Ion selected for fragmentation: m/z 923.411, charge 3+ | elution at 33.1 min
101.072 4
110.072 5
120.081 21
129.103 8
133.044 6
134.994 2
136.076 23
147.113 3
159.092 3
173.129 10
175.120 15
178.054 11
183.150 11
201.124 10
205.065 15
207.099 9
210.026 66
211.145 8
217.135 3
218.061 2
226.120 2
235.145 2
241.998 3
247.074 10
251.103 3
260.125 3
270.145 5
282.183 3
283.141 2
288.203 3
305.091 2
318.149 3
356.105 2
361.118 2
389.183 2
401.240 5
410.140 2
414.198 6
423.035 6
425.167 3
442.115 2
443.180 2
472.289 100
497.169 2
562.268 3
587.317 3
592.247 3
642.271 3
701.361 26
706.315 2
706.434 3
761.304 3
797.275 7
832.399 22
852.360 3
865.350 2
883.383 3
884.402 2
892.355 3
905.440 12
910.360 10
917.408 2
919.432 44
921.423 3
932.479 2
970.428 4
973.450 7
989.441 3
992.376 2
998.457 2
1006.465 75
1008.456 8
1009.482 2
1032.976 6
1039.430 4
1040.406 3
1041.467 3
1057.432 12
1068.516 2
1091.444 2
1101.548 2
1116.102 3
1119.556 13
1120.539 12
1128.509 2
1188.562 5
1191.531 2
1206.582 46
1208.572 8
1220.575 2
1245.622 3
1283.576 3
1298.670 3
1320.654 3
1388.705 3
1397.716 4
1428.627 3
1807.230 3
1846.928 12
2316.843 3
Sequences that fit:
1. MDYSN[Deamidated]GQLFC[Carbamidomethyl]GSSISLSSMNDPSLR at M+1 [highly likely]
Intensity explained: 60%
Observed mass: 2767.211 Da (M+1 peak)
Residues the ladder does not order: M1-D2, N5-Q7, C10-I14, P22-S23
Ion assignments: 175.120 (y1 +R); 288.203 (y2 +L); 472.289 (y4 +PS); 587.317 (y5 +D); 701.361 (y6 +N); 832.399 (y7 +M); 919.432 (y8 +S); 1006.465 (y9 +S); 1119.556 (y10 +L); 1206.582 (y11 +S); 247.074 (b2 +MD); 410.140 (b3 +Y); 497.169 (b4 +S); 797.275 (b7 +N[Deamidated]GQ); 910.360 (b8 +L); 1057.432 (b9 +F); 989.441 (y9-NH3); 1101.548 (y10-H2O); 1188.562 (y11-H2O); 892.355 (b8-H2O); 1039.430 (b9-H2O); 1040.406 (b9-NH3); 917.408 (p-NH3+++); 173.129 (internal-SI-CO); 201.124 (internal-SI); 218.061 (internal-C[Carbamidomethyl]G); 251.103 (internal-YS); 305.091 (internal-C[Carbamidomethyl]GS); 361.118 (internal-MND); 401.240 (internal-SISL); 414.198 (internal-N[Deamidated]GQL); 101.072 (Q immonium); 120.081 (F immonium); 133.044 (C(cam) immonium); 136.076 (Y immonium)

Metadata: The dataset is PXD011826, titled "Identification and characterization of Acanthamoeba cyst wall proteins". Origin (species): Acanthamoeba castellanii str. Neff. The sample: strain: Neff; material: purified mature cyst walls. Protease used: trypsin.